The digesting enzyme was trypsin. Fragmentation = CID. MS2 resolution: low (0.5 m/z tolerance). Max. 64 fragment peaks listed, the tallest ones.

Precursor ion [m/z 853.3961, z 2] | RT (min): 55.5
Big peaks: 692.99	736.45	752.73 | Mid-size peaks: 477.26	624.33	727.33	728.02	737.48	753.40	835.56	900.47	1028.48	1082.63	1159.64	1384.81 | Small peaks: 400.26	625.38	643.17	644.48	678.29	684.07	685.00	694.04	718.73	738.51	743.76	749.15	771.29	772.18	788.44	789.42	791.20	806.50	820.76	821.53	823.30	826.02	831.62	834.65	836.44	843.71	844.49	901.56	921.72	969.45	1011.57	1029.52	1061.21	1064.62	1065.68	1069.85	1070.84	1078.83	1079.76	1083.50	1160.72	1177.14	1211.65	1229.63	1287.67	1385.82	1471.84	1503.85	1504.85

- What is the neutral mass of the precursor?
  Result 1704.778 Da; calc: (m/z − 1.00728) × 2.

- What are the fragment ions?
  477.26 [y4], 624.33 [y5 +F], 737.48 [y6 +I], 900.47 [y7 +Y], 1028.48 [y8 +Q], 1159.64 [y9 +M], 1287.67 [y10 +Q], 644.48 [y10++], 1384.81 [y11 +P], 692.99 [y11++], 1471.84 [y12 +S], 736.45 [y12++], 806.50 [b7], 969.45 [b8 +Y], 1082.63 [b9 +I], 1229.63 [b10 +F], 727.33 [y12-H2O++], 788.44 [b7-H2O], 789.42 [b7-NH3], 1065.68 [b9-NH3], 1211.65 [b10-H2O], 625.38 [y5 M+1], 738.51 [y6 M+1], 901.56 [y7 M+1], 1029.52 [y8 M+1], 1083.50 [b9 M+1], 1160.72 [y9 M+1], 1385.82 [y11 M+1]

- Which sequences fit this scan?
  YASPQMQYIFSQDK
Chance of being right: 99%
Other candidates: none

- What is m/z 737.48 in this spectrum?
  m/z 737.48 is y6: the last 6 residues (IFSQDK), charge 1+.

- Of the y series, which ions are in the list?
  y4, y5, y6, y7, y8, y9, y10, y11 and y12.

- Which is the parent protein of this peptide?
  Adenylosuccinate lyase (SAMN02745229_01480, A0A1M5YGV9, Butyrivibrio fibrisolvens), residues 14 to 27.

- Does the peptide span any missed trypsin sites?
  Count: 0.